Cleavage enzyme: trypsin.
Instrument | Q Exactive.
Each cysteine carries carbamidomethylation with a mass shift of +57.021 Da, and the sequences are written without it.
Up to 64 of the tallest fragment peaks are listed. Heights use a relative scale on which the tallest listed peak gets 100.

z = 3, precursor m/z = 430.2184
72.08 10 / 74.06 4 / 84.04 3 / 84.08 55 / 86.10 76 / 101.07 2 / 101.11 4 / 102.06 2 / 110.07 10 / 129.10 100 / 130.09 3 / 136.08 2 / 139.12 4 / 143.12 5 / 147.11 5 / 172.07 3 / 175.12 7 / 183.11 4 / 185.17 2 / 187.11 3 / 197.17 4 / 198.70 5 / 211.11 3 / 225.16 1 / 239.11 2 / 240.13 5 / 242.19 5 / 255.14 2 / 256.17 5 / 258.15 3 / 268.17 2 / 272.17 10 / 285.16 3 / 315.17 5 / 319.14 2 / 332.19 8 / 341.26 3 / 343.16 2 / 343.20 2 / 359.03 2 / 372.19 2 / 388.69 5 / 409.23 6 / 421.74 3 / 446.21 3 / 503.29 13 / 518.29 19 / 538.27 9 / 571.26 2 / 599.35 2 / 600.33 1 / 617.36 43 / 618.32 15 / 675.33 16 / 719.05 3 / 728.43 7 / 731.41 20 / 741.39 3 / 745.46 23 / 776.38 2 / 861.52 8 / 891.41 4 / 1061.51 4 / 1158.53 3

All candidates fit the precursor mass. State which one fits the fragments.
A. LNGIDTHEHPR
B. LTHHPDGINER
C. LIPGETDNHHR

A, i.e. LNGIDTHEHPR.

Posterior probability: 0.99
What each peak is:
mz,ion
86.10,immonium L/I
675.33,y5
272.17,y2
110.07,immonium H
538.27,y4
175.12,y1
409.23,y3
388.69,y6++
891.41,y7
74.06,immonium T
1061.51,y9
1158.53,y10-NH3
446.21,y7++
285.16,b3
84.04,immonium E-H2O
211.11,b2-NH3
776.38,y6
102.06,immonium E
255.14,y2-NH3